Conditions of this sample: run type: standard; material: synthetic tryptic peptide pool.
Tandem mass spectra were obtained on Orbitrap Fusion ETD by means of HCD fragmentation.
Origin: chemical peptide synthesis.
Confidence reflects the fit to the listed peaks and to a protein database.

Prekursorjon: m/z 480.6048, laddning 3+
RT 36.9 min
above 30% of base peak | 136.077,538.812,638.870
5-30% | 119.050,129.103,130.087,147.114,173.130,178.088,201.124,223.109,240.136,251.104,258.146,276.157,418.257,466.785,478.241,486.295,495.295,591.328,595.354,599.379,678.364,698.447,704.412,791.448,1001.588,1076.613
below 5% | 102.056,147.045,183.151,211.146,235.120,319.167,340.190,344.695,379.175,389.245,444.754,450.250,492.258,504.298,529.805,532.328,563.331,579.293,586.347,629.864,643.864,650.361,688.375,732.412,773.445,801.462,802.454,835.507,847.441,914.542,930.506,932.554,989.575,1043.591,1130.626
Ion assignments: imm. E at 102.056, y_1-H2O at 129.103, y_1-NH3 at 130.087, imm. Y at 136.077, y_1 at 147.114, internal SI-CO at 173.130, internal LP-CO at 183.151, internal SI at 201.124, internal LP at 211.146, a_2 at 223.109, internal PH at 235.120, b_2 at 251.104, y_2-H2O at 258.146, y_2 at 276.157, internal PIE at 340.190, internal SGPH at 379.175, y_3 at 389.245, y_7²⁺ at 418.257, y_8²⁺ at 466.785, y_4 at 486.295, y_9²⁺ at 495.295, y_10-H2O²⁺ at 529.805, y_10²⁺ at 538.812, y_11-H2O²⁺ at 586.347, y_11²⁺ at 595.354, y_5 at 599.379, y_12-H2O²⁺ at 629.864, y_12²⁺ at 638.870, y_6 at 698.447, y_7 at 835.507, y_8-H2O at 914.542, y_8 at 932.554, y_9 at 989.575, y_10 at 1076.613
Suggested sequence: YSISGPHVLPIEK [almost certain]
Mods: none | Formula: C67H106N16O19 | Error: +7.3 ppm | Backbone bonds with an ion: 12 of 12 | Precursor neutral mass: 1438.793 Da | Order not fixed by the main ion series: none